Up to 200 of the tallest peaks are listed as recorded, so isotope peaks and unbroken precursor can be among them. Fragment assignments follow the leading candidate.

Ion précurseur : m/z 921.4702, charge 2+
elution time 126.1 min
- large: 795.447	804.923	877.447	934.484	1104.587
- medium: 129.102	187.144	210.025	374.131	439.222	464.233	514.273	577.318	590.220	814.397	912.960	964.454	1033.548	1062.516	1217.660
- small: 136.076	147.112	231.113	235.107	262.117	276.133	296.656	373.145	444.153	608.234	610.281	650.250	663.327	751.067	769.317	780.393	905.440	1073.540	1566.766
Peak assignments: 147.112 y1+, 464.233 y4+, 577.318 y5+, 934.484 y10+, 1033.548 y11+, 1104.587 y12+, 1217.660 y13+, 276.133 b2+, 129.102 y1-H2O+, 373.145 b3-H2O+, 374.131 b3-NH3+, 608.234 b5-NH3+, 912.960 p-NH3++, 235.107 internal SF
Possible sequences:
- QFDSFIAVGGGSVIDTTK 0.99
Elemental formula: C82H128N20O28 | Monoisotopic mass: 1840.9207 Da | Precursor error: +2.8 ppm | Source protein: Hydroxyacid-oxoacid transhydrogenase, mitochondrial (hphd-1, Q9U2M4) | Protein positions: 127-144 | Measured neutral mass: 1840.926 Da | Residues the ladder does not order: Q1-F2, D3-F5, G9-V13, D15-T17

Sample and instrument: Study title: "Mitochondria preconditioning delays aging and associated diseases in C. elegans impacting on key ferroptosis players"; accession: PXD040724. Source species: Caenorhabditis elegans. Digestion protease: trypsin. MS/MS acquired on Q Exactive.